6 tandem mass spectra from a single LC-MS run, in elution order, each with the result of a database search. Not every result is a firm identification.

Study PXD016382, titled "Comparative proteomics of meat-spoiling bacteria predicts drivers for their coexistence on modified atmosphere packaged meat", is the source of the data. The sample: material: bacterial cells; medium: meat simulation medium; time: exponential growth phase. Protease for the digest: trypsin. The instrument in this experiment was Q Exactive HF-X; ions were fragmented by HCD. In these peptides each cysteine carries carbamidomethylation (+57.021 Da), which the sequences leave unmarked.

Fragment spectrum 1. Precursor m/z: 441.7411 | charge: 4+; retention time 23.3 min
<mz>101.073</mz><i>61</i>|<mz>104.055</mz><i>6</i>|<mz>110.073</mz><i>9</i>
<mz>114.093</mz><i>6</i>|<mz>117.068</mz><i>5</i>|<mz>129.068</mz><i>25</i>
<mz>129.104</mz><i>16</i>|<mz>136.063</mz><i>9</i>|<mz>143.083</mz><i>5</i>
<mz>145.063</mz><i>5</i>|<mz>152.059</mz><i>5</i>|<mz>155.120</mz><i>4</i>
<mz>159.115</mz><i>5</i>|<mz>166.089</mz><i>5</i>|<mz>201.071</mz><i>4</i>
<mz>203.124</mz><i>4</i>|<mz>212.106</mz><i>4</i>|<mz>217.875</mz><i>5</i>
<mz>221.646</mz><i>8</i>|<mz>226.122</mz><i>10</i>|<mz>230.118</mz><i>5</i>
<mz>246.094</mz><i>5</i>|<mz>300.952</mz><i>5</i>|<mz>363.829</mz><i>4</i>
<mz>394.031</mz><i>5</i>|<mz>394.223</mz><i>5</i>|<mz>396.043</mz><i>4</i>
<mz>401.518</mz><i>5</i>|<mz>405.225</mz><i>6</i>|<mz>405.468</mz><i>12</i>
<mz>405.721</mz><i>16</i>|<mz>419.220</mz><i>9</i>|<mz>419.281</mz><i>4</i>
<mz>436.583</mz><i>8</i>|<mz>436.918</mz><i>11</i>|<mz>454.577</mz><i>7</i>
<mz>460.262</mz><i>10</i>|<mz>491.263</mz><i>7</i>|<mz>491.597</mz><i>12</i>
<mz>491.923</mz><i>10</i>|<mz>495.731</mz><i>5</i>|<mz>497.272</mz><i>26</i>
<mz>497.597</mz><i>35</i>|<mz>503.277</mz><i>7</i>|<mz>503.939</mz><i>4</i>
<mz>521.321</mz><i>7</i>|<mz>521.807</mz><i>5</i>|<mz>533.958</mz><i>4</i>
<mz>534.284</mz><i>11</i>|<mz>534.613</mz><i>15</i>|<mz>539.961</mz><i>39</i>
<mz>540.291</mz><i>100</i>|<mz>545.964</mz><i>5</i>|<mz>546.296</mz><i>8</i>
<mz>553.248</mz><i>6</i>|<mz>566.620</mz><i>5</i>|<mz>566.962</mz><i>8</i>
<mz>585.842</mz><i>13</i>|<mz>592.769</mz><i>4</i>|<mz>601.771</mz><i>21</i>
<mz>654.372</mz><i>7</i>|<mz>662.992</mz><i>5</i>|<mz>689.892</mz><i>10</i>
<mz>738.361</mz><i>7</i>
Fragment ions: 521.321 y9++, 585.842 y10++ +E, 654.372 y11++ +H, 436.583 y11+++, 689.892 y12++ +A, 460.262 y12+++, 503.277 y13+++ +E, 545.964 y14+++ +Q, 129.068 b2 +GA, 129.104 y1-H2O, 101.073 a2, 110.073 immonium H, 436.918 y11+++ isotope, 546.296 y14+++ isotope
What it could be:
1) GAQEAHEAVRPSRLDK	medium, 75%
Precursor neutral mass: 1762.935 Da

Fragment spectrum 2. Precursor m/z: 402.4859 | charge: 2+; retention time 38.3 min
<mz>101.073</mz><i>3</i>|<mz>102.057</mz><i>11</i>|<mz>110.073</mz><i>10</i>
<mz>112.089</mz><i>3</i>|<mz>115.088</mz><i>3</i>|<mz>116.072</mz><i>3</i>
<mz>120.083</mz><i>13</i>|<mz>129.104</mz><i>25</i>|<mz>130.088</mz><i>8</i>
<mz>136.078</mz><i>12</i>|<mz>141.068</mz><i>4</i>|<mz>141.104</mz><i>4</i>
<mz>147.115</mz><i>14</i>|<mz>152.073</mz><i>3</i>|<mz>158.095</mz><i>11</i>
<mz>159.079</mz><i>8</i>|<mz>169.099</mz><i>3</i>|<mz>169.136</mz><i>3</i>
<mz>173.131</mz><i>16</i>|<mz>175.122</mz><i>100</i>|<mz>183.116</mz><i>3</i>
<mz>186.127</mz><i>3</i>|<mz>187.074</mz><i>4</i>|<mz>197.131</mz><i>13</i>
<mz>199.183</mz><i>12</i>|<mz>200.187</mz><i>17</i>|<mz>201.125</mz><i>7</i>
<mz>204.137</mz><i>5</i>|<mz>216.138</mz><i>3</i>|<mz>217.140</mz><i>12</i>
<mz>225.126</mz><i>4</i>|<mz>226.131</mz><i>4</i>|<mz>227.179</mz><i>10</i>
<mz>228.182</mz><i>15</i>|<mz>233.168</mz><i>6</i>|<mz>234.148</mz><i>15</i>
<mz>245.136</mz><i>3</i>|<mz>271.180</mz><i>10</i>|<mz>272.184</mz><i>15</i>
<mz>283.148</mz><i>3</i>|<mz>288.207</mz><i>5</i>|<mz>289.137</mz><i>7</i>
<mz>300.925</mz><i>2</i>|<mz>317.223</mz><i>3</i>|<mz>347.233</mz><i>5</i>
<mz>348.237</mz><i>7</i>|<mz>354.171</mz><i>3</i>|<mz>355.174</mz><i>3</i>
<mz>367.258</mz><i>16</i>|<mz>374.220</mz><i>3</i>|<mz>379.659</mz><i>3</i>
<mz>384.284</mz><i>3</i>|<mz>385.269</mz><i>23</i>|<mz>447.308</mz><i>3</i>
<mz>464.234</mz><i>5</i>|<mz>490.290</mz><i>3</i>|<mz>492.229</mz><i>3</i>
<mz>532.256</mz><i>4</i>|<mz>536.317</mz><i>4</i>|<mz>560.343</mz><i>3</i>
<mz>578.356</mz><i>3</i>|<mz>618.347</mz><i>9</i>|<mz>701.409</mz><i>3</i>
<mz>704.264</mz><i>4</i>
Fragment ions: no ion series assigned
What it could be: no confident match
Precursor neutral mass: 802.957 Da

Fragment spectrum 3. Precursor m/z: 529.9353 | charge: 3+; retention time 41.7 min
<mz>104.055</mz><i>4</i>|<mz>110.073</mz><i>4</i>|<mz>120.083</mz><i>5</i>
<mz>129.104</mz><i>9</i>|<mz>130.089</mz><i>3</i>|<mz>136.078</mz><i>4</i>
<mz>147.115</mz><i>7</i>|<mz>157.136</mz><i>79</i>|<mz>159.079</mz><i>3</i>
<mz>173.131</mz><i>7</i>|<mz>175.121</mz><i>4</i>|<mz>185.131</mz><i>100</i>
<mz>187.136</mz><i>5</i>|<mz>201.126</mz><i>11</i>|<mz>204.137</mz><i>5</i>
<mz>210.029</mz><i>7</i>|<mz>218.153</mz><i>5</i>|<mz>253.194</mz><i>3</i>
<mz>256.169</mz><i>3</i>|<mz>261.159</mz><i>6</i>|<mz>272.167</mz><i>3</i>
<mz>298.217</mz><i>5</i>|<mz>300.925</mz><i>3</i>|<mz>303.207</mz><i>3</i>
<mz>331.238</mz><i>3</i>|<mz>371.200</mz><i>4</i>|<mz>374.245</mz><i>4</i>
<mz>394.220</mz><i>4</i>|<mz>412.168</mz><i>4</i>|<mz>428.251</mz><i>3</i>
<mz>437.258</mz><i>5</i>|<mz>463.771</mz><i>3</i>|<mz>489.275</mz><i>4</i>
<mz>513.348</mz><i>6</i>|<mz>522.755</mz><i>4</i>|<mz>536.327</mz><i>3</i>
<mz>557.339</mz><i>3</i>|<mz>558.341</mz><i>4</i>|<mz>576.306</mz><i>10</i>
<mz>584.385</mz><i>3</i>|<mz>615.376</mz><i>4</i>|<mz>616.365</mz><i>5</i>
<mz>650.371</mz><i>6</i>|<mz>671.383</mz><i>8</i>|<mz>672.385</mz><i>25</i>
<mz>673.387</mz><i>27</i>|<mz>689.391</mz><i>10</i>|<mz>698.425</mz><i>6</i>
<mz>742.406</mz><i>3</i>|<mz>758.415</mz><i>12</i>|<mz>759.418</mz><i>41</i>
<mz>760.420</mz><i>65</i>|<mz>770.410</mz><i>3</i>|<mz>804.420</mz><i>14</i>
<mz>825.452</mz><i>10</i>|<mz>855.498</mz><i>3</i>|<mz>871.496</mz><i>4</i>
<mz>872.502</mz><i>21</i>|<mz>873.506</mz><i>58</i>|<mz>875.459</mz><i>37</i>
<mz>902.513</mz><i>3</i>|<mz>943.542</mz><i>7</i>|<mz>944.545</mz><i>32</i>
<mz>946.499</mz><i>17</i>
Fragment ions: no ion series assigned
What it could be: unknown
Precursor neutral mass: 1586.784 Da

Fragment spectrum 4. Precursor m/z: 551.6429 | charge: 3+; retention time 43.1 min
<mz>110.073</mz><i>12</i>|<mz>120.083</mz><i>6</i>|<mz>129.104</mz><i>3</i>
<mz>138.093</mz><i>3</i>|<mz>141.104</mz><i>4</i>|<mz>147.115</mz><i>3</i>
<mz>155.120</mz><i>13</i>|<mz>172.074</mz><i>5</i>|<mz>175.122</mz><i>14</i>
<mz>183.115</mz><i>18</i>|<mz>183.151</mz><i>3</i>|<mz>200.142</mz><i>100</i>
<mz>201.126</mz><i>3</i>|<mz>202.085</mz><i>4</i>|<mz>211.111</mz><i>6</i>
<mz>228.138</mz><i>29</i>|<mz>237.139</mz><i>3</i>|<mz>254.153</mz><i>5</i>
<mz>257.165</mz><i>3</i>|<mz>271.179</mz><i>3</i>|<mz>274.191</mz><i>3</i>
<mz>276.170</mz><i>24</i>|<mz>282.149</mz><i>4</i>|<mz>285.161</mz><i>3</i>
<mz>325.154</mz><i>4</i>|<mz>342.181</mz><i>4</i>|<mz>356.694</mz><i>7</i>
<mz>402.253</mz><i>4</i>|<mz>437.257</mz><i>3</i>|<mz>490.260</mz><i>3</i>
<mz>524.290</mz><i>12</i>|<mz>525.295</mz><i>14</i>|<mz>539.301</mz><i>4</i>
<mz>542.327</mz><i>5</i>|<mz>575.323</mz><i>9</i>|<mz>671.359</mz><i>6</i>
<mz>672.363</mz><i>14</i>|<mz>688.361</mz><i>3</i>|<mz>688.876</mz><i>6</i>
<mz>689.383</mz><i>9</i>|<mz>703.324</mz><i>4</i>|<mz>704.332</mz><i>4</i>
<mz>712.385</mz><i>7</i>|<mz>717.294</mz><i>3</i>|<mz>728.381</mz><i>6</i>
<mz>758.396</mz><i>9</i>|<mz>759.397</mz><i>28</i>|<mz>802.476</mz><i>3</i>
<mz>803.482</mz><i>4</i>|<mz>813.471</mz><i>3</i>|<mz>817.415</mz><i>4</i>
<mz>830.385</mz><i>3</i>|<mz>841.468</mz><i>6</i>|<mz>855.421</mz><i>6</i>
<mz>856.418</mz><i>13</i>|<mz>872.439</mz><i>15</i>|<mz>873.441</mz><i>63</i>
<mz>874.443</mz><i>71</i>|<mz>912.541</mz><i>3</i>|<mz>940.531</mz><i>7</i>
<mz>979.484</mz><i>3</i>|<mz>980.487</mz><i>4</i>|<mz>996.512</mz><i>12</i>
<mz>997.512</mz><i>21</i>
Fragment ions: no ion series assigned
What it could be: unknown
Precursor neutral mass: 1651.907 Da

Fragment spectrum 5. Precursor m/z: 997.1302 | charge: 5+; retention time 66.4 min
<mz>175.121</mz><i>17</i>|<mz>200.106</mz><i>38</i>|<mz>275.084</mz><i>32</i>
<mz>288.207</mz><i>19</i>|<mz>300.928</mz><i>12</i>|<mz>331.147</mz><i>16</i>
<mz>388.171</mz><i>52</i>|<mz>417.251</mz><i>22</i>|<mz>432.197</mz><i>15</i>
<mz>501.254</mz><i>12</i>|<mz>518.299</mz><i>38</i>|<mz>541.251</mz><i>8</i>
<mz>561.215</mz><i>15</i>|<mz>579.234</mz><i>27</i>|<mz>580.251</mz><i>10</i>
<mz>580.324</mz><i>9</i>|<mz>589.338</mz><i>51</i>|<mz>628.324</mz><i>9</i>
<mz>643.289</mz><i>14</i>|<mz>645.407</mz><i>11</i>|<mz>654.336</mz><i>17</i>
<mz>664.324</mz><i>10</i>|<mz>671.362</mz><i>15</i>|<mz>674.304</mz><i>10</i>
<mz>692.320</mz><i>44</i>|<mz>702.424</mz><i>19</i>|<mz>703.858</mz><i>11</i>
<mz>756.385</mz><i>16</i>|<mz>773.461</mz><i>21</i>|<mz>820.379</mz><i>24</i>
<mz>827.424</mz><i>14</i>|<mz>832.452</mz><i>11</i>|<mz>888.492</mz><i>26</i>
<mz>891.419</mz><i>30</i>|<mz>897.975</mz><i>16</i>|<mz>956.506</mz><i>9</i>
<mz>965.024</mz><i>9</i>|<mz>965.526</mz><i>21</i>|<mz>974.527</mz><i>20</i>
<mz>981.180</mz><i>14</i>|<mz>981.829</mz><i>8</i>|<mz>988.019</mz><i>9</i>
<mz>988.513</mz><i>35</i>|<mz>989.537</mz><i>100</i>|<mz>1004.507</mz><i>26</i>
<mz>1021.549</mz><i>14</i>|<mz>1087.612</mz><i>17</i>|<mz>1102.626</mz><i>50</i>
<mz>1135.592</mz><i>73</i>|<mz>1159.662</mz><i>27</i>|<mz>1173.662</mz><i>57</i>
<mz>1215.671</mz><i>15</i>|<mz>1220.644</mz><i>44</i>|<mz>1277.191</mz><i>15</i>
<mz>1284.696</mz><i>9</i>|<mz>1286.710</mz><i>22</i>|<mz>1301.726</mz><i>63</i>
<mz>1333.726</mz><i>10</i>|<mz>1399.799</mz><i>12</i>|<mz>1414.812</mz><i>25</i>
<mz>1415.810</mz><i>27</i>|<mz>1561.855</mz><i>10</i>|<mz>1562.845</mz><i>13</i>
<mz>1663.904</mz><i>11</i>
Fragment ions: no ion series assigned
What it could be: unknown
Precursor neutral mass: 4980.615 Da

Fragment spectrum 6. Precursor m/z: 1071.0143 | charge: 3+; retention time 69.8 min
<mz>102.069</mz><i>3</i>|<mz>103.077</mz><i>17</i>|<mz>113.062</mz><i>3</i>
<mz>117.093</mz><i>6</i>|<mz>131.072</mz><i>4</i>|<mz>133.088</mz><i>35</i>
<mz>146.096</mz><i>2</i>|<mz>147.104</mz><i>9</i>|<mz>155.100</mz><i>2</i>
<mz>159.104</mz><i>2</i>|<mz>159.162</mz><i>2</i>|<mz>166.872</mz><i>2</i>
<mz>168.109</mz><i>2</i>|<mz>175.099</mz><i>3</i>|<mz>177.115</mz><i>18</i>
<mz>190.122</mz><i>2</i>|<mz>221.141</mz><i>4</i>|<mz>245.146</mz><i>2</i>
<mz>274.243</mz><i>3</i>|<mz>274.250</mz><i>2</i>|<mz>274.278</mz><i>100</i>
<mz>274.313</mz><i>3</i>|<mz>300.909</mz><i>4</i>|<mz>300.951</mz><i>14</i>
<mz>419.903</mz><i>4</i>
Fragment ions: no ion series assigned
What it could be: unidentified
Precursor neutral mass: 3210.021 Da